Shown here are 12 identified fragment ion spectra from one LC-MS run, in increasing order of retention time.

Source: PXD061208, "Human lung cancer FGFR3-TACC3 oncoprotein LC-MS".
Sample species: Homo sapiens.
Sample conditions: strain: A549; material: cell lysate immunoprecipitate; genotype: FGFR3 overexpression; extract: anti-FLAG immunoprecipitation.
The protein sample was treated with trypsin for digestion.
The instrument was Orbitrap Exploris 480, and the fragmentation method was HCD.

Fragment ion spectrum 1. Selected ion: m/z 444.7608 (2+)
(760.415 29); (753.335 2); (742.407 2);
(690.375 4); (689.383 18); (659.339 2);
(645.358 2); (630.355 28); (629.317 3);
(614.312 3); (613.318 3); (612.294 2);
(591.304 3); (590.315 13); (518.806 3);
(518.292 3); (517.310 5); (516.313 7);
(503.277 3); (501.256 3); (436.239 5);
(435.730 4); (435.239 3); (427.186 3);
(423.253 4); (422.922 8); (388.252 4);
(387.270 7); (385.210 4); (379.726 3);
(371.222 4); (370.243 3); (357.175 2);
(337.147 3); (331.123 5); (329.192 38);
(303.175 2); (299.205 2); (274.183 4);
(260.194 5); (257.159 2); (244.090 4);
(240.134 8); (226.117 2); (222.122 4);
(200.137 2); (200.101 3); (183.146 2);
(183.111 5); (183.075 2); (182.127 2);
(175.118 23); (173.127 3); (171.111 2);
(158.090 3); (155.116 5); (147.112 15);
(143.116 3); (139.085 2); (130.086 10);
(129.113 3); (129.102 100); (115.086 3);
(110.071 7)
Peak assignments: 147.112 (y1) | 260.194 (y2) | 388.252 (y3) | 503.277 (y4) | 590.315 (y5) | 689.383 (y6) | 760.415 (y7) | 200.137 (b2) | 299.205 (b3) | 501.256 (b5) | 629.317 (b6) | 742.407 (b7) | 129.102 (y1-H2O) | 130.086 (y1-NH3) | 370.243 (y3-H2O) | 371.222 (y3-NH3) | 182.127 (b2-H2O) | 183.111 (b2-NH3) | 612.294 (b6-NH3) | 436.239 (prec-NH3++) | 331.123 (int SDQ) | 357.175 (int DQL)
Shortlist:
* KAVSDQLK, 99%

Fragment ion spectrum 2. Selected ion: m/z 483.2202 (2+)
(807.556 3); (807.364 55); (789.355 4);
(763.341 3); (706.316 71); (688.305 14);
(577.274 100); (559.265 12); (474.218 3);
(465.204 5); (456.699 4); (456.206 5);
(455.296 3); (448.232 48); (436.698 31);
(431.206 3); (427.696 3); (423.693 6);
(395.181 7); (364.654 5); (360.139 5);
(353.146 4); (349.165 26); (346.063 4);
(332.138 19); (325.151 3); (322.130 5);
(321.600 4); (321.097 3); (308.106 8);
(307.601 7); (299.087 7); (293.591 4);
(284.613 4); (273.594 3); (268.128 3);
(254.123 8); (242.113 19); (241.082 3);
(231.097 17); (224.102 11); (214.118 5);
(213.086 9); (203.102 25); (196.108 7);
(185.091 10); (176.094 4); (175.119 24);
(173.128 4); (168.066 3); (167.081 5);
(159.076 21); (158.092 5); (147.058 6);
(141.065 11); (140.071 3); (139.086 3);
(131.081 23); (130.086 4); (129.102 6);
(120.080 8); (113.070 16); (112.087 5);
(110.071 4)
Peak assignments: 175.119 (y1) | 349.165 (y2) | 448.232 (y3) | 577.274 (y4) | 706.316 (y5) | 807.364 (y6) | 159.076 (b2) | 158.092 (y1-NH3) | 332.138 (y2-NH3) | 431.206 (y3-NH3) | 559.265 (y4-H2O) | 688.305 (y5-H2O) | 789.355 (y6-H2O) | 395.181 (y6-H2O++) | 141.065 (b2-H2O) | 242.113 (b3-H2O) | 131.081 (a2) | 474.218 (prec-H2O++) | 185.091 (int TT-H2O) | 203.102 (int TT) | 213.086 (int TE-H2O) | 231.097 (int TE) | 360.139 (int TEE) | 112.087 (immonium R-NH3)
Shortlist:
* GTTEEVC[+71.0371]R, 90%

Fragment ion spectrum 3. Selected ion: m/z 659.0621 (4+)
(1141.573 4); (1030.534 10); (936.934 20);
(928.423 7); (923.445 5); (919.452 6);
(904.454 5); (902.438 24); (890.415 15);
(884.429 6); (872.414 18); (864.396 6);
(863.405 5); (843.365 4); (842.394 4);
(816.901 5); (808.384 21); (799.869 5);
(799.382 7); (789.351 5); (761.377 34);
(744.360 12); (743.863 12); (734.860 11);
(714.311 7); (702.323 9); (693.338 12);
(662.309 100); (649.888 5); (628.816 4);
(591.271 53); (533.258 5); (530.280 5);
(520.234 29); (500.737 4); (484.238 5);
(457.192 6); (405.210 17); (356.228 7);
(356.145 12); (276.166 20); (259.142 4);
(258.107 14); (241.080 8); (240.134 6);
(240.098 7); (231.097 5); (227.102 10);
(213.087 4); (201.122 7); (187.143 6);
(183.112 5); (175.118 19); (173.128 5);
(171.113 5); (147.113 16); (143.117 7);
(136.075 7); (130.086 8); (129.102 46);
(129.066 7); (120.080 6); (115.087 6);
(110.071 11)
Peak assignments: 175.118 (y1) | 276.166 (y2) | 405.210 (y3) | 520.234 (y4) | 591.271 (y5) | 662.309 (y6) | 761.377 (y7) | 890.415 (y8) | 356.228 (b3) | 530.280 (b4) | 702.323 (b6) | 789.351 (b7) | 902.438 (b8) | 1030.534 (b9) | 628.816 (b11++) | 693.338 (b12++) | 743.863 (b13++) | 808.384 (b14++) | 872.414 (b15++) | 936.934 (b16++) | 259.142 (y2-NH3) | 500.737 (y9-H2O++) | 240.134 (b2-NH3) | 120.080 (b2-H2O++) | 884.429 (b8-H2O) | 734.860 (b13-H2O++) | 799.382 (b14-H2O++) | 799.869 (b14-NH3++) | 863.405 (b15-H2O++) | 928.423 (b16-NH3++) | 143.117 (int VA-CO) | 171.113 (int VA) | 173.128 (int SI-CO) | 183.112 (int SI-H2O) | 201.122 (int SI) | 213.087 (int ET-H2O) | 227.102 (int PE) | 231.097 (int ET) | 240.098 (int EQ-H2O) | 258.107 (int EQ) | 356.145 (int PEE) | 457.192 (int PEET) | 484.238 (int KPEE) | 744.360 (b13++ M+1)
Shortlist:
* KQVC[+71.0371]GDSIKPEETEQEVAADETR, 90%

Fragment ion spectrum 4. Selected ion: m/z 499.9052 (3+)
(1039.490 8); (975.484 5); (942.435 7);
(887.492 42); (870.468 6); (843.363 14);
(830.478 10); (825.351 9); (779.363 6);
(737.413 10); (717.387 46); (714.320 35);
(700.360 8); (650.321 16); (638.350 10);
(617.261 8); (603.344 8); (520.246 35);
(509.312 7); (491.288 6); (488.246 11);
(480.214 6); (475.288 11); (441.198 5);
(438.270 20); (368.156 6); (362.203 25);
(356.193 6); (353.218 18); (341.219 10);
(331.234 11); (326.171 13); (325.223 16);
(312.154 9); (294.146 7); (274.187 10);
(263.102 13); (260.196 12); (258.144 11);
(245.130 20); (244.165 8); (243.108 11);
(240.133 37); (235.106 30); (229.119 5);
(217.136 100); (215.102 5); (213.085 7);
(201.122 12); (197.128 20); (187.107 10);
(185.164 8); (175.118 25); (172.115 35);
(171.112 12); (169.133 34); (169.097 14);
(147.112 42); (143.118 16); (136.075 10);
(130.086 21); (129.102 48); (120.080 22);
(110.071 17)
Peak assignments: 147.112 (y1) | 294.146 (y2) | 480.214 (y4) | 617.261 (y5) | 714.320 (y6) | 843.363 (y7) | 942.435 (y8) | 1039.490 (y9) | 520.246 (y9++) | 245.130 (b2) | 129.102 (y1-H2O) | 130.086 (y1-NH3) | 650.321 (y6-CH4SO) | 779.363 (y7-CH4SO) | 825.351 (y7-H2O) | 975.484 (y9-CH4SO) | 488.246 (y9-CH4SO++) | 217.136 (a2) | 312.154 (int VDP) | 326.171 (int PVE) | 441.198 (int DPVE) | 110.071 (immonium H)
Shortlist:
* MIVDPVEPHGEM(+15.99)K, 99%
Likely co-fragmented peptide: DFVEAPPPK [z=2] - 244.165 (y2) | 263.102 (b2) | 341.219 (y3) | 438.270 (y4) | 638.350 (y6) | 737.413 (y7)

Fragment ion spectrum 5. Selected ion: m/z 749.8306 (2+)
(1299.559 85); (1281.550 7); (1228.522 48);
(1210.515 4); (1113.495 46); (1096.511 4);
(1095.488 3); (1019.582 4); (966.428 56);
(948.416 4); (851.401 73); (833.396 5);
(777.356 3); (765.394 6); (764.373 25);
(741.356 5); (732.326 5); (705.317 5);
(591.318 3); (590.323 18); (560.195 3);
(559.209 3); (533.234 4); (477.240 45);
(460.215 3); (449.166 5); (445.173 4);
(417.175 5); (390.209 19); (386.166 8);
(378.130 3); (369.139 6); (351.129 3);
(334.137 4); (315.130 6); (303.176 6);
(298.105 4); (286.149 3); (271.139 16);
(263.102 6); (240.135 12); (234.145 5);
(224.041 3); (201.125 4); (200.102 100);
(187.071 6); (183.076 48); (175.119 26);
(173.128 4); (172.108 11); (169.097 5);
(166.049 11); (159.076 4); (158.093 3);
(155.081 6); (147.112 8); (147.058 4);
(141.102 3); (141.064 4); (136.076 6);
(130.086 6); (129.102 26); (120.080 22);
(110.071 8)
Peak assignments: 175.119 (y1) | 303.176 (y2) | 390.209 (y3) | 477.240 (y4) | 590.323 (y5) | 764.373 (y6) | 851.401 (y7) | 966.428 (y8) | 1113.495 (y9) | 1228.522 (y10) | 1299.559 (y11) | 200.102 (b2) | 271.139 (b3) | 386.166 (b4) | 533.234 (b5) | 158.093 (y1-NH3) | 286.149 (y2-NH3) | 460.215 (y4-NH3) | 833.396 (y7-H2O) | 948.416 (y8-H2O) | 1095.488 (y9-H2O) | 1210.515 (y10-H2O) | 1281.550 (y11-H2O) | 183.076 (b2-NH3) | 369.139 (b4-NH3) | 172.108 (a2) | 159.076 (int AD-CO) | 187.071 (int AD) | 263.102 (int DF) | 315.130 (int QAD) | 334.137 (int ADF) | 378.130 (int DFD) | 449.166 (int ADFD) | 120.080 (immonium F)
Shortlist:
* AQADFDSC[+71.0371]ISSQR, 90%

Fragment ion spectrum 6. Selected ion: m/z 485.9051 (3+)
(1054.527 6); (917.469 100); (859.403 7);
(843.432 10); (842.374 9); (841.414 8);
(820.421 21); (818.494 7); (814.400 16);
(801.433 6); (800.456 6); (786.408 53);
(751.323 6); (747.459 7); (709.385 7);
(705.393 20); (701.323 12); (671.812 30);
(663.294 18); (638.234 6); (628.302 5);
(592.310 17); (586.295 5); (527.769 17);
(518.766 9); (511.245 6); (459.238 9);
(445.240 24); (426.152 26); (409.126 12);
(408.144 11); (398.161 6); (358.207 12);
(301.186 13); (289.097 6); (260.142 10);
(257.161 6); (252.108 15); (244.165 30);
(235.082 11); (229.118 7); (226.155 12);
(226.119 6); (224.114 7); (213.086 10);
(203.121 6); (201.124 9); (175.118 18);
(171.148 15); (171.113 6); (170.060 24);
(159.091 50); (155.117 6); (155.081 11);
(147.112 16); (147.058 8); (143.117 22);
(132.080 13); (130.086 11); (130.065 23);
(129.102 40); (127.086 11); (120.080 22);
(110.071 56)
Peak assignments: 147.112 (y1) | 244.165 (y2) | 301.186 (y3) | 358.207 (y4) | 445.240 (y5) | 592.310 (y6) | 705.393 (y7) | 820.421 (y8) | 917.469 (y9) | 459.238 (y9++) | 1054.527 (y10) | 527.769 (y10++) | 671.812 (y12++) | 751.323 (b6) | 129.102 (y1-H2O) | 130.086 (y1-NH3) | 226.155 (y2-H2O) | 518.766 (y10-H2O++) | 663.294 (y12-NH3++) | 260.142 (a2) | 127.086 (int GP-CO) | 155.081 (int GP) | 201.124 (int DL-CO) | 213.086 (int PD) | 224.114 (int NH-CO) | 229.118 (int DL) | 252.108 (int NH) | 289.097 (int C[+71.0371]N) | 426.152 (int C[+71.0371]NH) | 110.071 (immonium H) | 120.080 (immonium F)
Shortlist:
* IC[+71.0371]NHPDLFSGGPK, 90%

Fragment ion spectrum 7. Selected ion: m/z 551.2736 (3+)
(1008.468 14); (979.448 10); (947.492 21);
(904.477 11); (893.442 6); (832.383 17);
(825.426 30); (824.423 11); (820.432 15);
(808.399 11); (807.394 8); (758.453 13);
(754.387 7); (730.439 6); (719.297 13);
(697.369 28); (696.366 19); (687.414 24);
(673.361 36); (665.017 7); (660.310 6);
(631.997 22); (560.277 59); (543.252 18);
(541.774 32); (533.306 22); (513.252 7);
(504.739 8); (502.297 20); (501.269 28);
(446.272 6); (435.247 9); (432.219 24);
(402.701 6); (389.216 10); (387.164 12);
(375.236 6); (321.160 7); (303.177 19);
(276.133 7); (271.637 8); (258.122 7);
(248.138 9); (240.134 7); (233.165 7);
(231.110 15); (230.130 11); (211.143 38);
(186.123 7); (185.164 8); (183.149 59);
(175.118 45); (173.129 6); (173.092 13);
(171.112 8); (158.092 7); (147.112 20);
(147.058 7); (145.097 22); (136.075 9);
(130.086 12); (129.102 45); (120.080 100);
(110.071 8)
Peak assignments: 175.118 (y1) | 303.177 (y3) | 432.219 (y4) | 560.277 (y5) | 673.361 (y6) | 820.432 (y7) | 173.092 (b2) | 719.297 (b6) | 832.383 (b7) | 979.448 (b8) | 158.092 (y1-NH3) | 543.252 (y5-NH3) | 271.637 (y5-H2O++) | 145.097 (a2) | 389.216 (int FIQ) | 502.297 (int LFIQ) | 120.080 (immonium F)
Shortlist:
* TAEKC[+71.0371]DLFIQEGAR, 90%

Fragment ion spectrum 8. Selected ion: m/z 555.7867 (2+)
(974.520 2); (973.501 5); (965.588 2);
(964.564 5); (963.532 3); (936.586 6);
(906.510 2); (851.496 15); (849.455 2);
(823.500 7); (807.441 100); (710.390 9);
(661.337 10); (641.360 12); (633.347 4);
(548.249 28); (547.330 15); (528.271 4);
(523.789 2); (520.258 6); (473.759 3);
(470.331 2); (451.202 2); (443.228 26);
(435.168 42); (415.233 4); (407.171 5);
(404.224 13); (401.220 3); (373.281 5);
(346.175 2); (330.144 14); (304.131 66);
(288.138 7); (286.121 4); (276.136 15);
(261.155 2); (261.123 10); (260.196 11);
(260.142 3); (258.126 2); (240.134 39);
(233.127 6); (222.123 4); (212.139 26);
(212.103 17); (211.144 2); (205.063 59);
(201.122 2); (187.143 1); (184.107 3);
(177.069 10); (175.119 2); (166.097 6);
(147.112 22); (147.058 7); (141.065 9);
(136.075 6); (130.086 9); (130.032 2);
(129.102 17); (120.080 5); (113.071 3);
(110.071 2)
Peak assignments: 147.112 (y1) | 260.196 (y2) | 373.281 (y3) | 547.330 (y4) | 710.390 (y5) | 807.441 (y6) | 404.224 (y6++) | 906.510 (y7) | 963.532 (y8) | 205.063 (b2) | 304.131 (b3) | 129.102 (y1-H2O) | 130.086 (y1-NH3) | 473.759 (y8-NH3++) | 141.065 (b2-CH4SO) | 240.134 (b3-CH4SO) | 286.121 (b3-H2O) | 177.069 (a2) | 276.136 (a3) | 523.789 (prec-CH4SO++) | 233.127 (int PY-CO) | 260.142 (int C[+71.0371]I-CO) | 261.123 (int PY) | 288.138 (int C[+71.0371]I) | 401.220 (int C[+71.0371]II) | 435.168 (int PYC[+71.0371]) | 451.202 (int YC[+71.0371]I) | 548.249 (int PYC[+71.0371]I) | 661.337 (int PYC[+71.0371]II) | 136.075 (immonium Y)
Shortlist:
* M[+15.9949]GVPYC[+71.0371]IIK, 90%

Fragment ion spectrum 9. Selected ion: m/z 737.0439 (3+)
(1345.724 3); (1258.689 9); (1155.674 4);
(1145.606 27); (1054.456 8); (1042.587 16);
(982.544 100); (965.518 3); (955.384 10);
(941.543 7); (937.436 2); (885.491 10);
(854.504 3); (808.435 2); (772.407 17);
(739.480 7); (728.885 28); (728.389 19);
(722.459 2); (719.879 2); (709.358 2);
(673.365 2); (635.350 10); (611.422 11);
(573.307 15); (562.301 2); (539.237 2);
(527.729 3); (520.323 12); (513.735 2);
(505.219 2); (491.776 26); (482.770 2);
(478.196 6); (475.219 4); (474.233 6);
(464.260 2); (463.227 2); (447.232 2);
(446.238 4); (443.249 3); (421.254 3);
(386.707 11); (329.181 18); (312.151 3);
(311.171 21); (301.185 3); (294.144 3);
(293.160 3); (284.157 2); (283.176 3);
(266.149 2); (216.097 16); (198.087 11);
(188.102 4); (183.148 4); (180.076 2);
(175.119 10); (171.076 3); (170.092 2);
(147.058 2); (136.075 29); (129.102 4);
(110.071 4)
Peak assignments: 175.119 (y1) | 611.422 (y5) | 739.480 (y6) | 854.504 (y7) | 941.543 (y8) | 1042.587 (y9) | 1155.674 (y10) | 539.237 (b4) | 955.384 (b8) | 478.196 (b8++) | 1054.456 (b9) | 527.729 (b9++) | 722.459 (y6-NH3) | 147.058 (a1) | 110.071 (immonium H)
Shortlist:
* C[+71.0371]NLHMNGNVITSDQPILLR, 90%

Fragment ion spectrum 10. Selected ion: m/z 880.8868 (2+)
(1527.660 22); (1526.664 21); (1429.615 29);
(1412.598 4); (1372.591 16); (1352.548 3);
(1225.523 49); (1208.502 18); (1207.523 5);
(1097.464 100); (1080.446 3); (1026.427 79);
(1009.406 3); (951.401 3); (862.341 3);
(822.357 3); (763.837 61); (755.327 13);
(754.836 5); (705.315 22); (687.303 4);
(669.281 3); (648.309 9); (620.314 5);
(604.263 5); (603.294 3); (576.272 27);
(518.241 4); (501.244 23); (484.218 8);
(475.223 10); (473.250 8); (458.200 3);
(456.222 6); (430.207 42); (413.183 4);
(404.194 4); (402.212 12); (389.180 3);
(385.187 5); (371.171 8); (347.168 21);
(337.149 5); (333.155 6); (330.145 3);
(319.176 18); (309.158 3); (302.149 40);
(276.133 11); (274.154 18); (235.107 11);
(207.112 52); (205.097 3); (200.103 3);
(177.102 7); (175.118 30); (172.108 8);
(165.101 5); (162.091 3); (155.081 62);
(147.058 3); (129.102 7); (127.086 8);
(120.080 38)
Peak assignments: 175.118 (y1) | 347.168 (y3) | 475.223 (y4) | 576.272 (y5) | 705.315 (y6) | 1026.427 (y8) | 1097.464 (y9) | 1225.523 (y10) | 1372.591 (y11) | 1429.615 (y12) | 1526.664 (y13) | 763.837 (y13++) | 235.107 (b2) | 389.180 (b4) | 458.200 (y4-NH3) | 687.303 (y6-H2O) | 862.341 (y7-NH3) | 1009.406 (y8-NH3) | 1080.446 (y9-NH3) | 1207.523 (y10-H2O) | 1208.502 (y10-NH3) | 604.263 (y10-H2O++) | 1412.598 (y12-NH3) | 754.836 (y13-H2O++) | 755.327 (y13-NH3++) | 371.171 (b4-H2O) | 518.241 (b5-H2O) | 207.112 (a2) | 127.086 (int PG-CO) | 155.081 (int PG) | 172.108 (int QA-CO) | 177.102 (int GF-CO) | 200.103 (int QA) | 205.097 (int GF) | 276.133 (int FQ) | 302.149 (int FPG) | 333.155 (int GFQ) | 404.194 (int GFQA) | 430.207 (int PGFQ) | 501.244 (int PGFQA) | 648.309 (int PGFQAF) | 120.080 (immonium F) | 1527.660 (y13 M+1)
Shortlist:
* SFPGFQAFC[+71.0371]ETQGDR, 90%

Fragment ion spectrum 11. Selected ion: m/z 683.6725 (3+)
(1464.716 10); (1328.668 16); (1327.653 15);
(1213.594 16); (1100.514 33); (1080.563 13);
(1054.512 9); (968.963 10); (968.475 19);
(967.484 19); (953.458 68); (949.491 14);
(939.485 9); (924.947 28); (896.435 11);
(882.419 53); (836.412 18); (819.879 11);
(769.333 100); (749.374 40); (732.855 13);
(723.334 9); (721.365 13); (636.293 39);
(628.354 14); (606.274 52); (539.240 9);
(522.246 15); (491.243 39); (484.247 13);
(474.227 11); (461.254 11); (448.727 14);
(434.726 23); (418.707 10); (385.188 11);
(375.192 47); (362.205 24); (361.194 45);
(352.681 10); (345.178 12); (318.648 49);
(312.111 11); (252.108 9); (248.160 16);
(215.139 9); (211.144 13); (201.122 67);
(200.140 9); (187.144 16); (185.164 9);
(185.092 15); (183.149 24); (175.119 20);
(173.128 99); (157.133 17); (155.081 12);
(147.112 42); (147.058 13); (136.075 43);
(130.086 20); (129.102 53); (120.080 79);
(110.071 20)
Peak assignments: 147.112 (y1) | 248.160 (y2) | 362.205 (y3) | 491.243 (y4) | 606.274 (y5) | 769.333 (y6) | 882.419 (y7) | 953.458 (y8) | 1100.514 (y9) | 1213.594 (y10) | 1327.653 (y11) | 1464.716 (y12) | 732.855 (y12++) | 819.879 (y13++) | 924.947 (y15++) | 968.475 (y16++) | 201.122 (b2) | 836.412 (b7) | 418.707 (b7++) | 949.491 (b8) | 129.102 (y1-H2O) | 130.086 (y1-NH3) | 345.178 (y3-NH3) | 474.227 (y4-NH3) | 352.681 (b6-H2O++) | 173.128 (a2) | 183.149 (int PL-CO) | 185.092 (int SP) | 211.144 (int PL) | 252.108 (int HN) | 312.111 (int C[+71.0371]H) | 385.188 (int PLC[+71.0371]) | 522.246 (int PLC[+71.0371]H) | 539.240 (int LC[+71.0371]HN) | 636.293 (int PLC[+71.0371]HN) | 749.374 (int PLC[+71.0371]HNL) | 110.071 (immonium H) | 120.080 (immonium F) | 136.075 (immonium Y) | 1328.668 (y11 M+1)
Shortlist:
* ISPLC[+71.0371]HNLFALYDENTK, 90%

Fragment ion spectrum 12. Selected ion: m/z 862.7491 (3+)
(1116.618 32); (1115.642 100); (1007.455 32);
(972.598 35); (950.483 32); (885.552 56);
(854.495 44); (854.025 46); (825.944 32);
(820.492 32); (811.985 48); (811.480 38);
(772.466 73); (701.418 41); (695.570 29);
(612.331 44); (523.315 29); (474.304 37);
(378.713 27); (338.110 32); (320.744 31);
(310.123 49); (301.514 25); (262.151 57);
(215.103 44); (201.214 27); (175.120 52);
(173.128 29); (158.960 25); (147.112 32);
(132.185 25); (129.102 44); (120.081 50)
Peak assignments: 175.120 (y1) | 262.151 (y2) | 474.304 (y4) | 772.466 (y7) | 885.552 (y8) | 1115.642 (y10) | 310.123 (a2)
Shortlist:
* C[+71.0371]YVDMSTVDADTVTELAQVIVSR, 90%